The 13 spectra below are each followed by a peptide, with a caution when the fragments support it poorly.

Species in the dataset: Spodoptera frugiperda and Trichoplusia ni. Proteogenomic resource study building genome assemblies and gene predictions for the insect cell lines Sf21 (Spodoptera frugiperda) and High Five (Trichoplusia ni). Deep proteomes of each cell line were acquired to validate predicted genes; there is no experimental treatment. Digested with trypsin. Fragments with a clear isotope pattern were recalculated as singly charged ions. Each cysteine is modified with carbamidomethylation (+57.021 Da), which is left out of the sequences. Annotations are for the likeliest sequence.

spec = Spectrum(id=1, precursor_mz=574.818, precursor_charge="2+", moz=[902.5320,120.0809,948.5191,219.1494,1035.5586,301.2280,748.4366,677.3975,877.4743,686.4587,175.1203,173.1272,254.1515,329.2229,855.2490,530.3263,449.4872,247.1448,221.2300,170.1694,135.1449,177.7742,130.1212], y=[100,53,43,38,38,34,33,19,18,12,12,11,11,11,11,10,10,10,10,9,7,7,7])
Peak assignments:
120.08  immonium F
948.52  y8
1035.56  y9
748.44  y6
677.40  y5
877.47  y7
175.12  y1
173.13  a2
254.15  b3-H2O
530.33  y4
Sequence: LSAEAFEILR
Conf.: confident
Protein: C-Maf-inducing protein-like (LOC113496565, A0A7E5VTI3)
Location: 855-864
Measured neutral mass: 1147.621 Da

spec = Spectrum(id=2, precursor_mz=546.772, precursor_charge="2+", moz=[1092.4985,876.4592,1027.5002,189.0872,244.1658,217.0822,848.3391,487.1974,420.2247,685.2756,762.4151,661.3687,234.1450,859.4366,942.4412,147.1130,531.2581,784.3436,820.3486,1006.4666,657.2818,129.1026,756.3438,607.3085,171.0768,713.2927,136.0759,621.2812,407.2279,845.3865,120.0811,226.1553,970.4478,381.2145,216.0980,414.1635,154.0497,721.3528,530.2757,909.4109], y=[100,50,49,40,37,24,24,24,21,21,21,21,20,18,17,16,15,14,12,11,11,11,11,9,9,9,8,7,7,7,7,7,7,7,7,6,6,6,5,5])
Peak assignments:
876.46  y7
189.09  a2
217.08  b2
420.22  y3
762.42  y6
661.37  y5
234.15  y2
859.44  y7-NH3
147.11  y1
531.26  y4-NH3
129.10  y1-H2O
414.16  b4-H2O
530.28  y4-H2O
Sequence: SENTIQWSK
Conf.: probable
Measured neutral mass: 1091.529 Da

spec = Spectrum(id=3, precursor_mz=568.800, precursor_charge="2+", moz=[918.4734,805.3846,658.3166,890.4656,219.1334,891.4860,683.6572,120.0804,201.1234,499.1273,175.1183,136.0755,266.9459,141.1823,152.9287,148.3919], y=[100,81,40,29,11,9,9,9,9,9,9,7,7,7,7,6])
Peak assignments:
918.47  b8
805.38  b7
219.13  y2
201.12  y2-H2O
136.08  immonium Y
Sequence: YGTERTPLLS
Conf.: possible
Measured neutral mass: 1135.585 Da

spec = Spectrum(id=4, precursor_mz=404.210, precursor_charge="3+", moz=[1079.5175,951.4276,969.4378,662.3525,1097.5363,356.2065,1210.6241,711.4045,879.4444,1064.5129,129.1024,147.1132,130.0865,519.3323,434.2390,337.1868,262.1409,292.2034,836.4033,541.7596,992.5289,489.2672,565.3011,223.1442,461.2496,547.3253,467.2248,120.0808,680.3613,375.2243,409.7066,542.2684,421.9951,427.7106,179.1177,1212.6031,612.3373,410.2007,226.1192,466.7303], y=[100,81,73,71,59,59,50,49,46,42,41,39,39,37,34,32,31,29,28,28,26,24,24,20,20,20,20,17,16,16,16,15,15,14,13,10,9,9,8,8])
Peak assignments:
1079.52  y9-H2O
951.43  b8
969.44  y8
1097.54  y9
1210.62  prec
1064.51  b9
129.10  y1-H2O
147.11  y1
130.09  y1-NH3
836.40  b7
120.08  immonium F
375.22  y3
427.71  y7^2
Sequence: IKDFM[Oxidation]NADLK
Conf.: probable
Measured neutral mass: 1209.608 Da

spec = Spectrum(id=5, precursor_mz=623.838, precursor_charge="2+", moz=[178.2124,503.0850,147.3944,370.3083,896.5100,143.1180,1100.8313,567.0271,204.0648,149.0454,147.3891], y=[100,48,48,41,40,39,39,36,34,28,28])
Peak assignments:
896.51  b8
Sequence: EGRIRGNLM[Oxidation]GK
Conf.: unlikely
Measured neutral mass: 1245.661 Da

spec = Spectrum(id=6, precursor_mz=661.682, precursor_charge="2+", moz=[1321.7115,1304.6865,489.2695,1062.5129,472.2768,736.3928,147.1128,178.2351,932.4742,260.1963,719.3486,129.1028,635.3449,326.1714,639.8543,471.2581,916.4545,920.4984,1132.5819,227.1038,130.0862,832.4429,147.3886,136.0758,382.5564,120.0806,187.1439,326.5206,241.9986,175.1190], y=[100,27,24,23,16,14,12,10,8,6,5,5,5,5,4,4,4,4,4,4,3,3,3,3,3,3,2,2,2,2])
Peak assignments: nothing assigned
Sequence: not identified
Measured neutral mass: 1321.349 Da

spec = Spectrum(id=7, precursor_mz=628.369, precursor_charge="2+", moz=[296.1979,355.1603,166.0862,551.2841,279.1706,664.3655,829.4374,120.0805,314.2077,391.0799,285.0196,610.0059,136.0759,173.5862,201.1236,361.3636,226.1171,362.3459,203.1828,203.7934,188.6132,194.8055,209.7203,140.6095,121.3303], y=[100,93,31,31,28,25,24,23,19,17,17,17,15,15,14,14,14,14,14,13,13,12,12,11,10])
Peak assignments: nothing assigned
Sequence: no confident match
Measured neutral mass: 1254.723 Da

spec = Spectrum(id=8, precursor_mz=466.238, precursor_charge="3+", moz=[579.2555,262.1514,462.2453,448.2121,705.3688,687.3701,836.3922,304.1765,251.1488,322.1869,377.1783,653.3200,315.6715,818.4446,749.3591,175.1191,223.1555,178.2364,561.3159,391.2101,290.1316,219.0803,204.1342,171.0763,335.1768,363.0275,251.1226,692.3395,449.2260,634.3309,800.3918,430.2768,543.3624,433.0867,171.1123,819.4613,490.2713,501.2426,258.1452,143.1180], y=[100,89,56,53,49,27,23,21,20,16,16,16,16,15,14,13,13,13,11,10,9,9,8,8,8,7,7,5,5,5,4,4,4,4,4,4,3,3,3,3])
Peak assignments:
579.26  b5
705.37  y7
818.44  y8
175.12  y1
692.34  b6
634.33  y6
Sequence: SAFSWLAFSAGPR
Conf.: possible
Measured neutral mass: 1395.692 Da

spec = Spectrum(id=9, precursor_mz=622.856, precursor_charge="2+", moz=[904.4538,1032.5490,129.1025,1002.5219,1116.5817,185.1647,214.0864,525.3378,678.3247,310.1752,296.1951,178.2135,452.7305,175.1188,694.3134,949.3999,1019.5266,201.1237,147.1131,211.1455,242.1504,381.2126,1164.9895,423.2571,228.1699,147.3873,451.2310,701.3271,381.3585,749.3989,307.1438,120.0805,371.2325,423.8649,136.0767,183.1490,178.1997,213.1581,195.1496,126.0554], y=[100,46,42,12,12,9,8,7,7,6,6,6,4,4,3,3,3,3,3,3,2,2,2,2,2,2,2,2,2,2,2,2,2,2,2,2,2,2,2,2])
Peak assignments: nothing assigned
Sequence: no confident match
Measured neutral mass: 1243.697 Da

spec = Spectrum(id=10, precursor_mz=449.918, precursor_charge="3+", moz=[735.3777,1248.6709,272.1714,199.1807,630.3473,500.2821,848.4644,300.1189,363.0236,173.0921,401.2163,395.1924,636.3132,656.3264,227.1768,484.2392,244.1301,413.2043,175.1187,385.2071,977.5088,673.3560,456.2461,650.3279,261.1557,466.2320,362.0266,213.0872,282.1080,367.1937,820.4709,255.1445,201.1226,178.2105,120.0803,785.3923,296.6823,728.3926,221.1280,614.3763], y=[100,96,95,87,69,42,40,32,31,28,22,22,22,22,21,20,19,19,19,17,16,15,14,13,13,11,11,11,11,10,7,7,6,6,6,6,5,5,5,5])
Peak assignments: nothing assigned
Sequence: no peptide assigned
Measured neutral mass: 1346.732 Da

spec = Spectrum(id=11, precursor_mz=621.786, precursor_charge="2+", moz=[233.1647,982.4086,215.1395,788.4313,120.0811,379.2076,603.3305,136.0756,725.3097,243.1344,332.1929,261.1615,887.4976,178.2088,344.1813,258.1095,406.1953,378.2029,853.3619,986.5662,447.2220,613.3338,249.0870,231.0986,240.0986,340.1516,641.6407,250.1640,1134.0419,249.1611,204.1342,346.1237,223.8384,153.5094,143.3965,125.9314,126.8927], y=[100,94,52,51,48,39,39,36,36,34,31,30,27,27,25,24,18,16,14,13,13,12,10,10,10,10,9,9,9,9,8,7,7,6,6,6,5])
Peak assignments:
233.16  a2
982.41  y8
215.14  internal IE-CO
120.08  immonium F
136.08  immonium Y
725.31  y6
243.13  internal IE
332.19  y3
261.16  b2
258.11  internal EQ
853.36  y7
447.22  y4
240.10  internal EQ-H2O
Sequence: FIEQYDDGQK
Conf.: probable
Protein: Luciferin 4-monooxygenase-like (LOC113493425, A0A7E5VFZ4)
Location: 152-161
Measured neutral mass: 1241.557 Da

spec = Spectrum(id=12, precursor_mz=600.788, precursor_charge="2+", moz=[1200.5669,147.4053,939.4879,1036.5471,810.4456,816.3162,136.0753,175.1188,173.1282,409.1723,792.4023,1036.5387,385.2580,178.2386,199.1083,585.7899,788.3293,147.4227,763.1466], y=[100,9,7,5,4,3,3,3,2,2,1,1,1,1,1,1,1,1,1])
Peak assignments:
1200.57  prec
816.32  b7
175.12  y1
385.26  y3
788.33  a7
Sequence: HVEM[Oxidation]ESSLPR
Conf.: unlikely
Measured neutral mass: 1199.561 Da

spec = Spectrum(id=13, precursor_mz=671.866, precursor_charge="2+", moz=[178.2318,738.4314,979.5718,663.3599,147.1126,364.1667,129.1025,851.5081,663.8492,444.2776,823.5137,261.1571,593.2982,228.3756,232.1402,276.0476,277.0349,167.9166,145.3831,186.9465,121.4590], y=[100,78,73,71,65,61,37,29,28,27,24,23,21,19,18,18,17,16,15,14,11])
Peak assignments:
738.43  b7
979.57  b9
663.36  prec-NH3^2
147.11  y1
364.17  y3
129.10  y1-H2O
851.51  b8
823.51  a8
Sequence: RPVLASNIQGCK
Conf.: probable
Protein: Protein purity of essence (LOC113494523, A0A7E5VK81)
Location: 1849-1860
Measured neutral mass: 1341.717 Da